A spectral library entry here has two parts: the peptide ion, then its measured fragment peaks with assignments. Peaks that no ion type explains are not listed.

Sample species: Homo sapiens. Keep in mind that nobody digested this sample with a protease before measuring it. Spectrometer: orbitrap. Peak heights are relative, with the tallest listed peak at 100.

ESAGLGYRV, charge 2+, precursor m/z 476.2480
136.076 59 immonium Y
189.087 21 a2
199.072 14 b2-H2O
217.083 20 b2
270.109 15 b3-H2O
327.131 15 b4-H2O
437.251 10 y3
494.273 100 y4
607.358 22 y5
664.380 66 y6
735.417 34 y7
822.447 12 y8
Assignment confidence: 99%